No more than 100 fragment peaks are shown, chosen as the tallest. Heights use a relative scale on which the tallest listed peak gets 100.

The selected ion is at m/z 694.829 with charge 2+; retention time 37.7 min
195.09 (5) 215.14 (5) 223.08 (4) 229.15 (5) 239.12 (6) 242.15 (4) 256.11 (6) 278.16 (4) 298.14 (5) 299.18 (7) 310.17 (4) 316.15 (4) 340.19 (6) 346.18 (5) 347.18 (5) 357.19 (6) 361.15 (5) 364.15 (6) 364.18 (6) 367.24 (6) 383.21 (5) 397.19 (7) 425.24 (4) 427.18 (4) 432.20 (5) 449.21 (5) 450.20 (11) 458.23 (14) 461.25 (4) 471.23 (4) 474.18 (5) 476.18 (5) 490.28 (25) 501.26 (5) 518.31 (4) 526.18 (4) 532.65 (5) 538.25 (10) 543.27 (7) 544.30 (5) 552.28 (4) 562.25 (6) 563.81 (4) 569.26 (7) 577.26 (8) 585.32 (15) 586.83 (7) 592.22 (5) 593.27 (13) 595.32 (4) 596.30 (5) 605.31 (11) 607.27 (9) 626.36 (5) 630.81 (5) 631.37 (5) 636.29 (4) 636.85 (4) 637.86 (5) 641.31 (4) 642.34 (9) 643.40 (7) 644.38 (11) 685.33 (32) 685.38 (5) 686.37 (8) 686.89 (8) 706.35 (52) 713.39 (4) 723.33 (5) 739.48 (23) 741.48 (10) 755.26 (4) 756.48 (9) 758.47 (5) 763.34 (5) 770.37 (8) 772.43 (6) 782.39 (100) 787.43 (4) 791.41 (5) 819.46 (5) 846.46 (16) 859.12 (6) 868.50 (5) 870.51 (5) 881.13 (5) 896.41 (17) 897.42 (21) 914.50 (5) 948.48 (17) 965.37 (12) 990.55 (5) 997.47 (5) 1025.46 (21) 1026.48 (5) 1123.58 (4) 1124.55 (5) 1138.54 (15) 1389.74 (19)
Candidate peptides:
1. YSIENPFAYER [very strong]
PTMs: none
Molecular formula: C64H89N15O20
Bond coverage: 6 of 10
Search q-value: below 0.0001
Source protein: UDP-N-acetylglucosamine 4-epimerase (CCNA_02463, A0A0H3CC61)
Protein positions: 94-104
Taxon: Caulobacter vibrioides
Observed mass: 1387.643 Da
Order not fixed by the main ion series: Y1-S2, A8-R11
Marked peaks: 538.25: y4; 685.33: y5; 782.39: y6; 896.41: y7; 1025.46: y8; 1138.54: y9; 364.18: b3; 607.27: b5; 449.21: y3-H2O; 450.20: y3-NH3; 346.18: b3-H2O

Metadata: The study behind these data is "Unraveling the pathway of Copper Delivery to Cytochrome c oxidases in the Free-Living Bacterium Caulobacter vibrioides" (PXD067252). This sample is of Caulobacter vibrioides NA1000 origin. Sample conditions: strain: NA1000; material: whole cells. Peptides were produced with trypsin as the protease. Recorded on timsTOF Pro.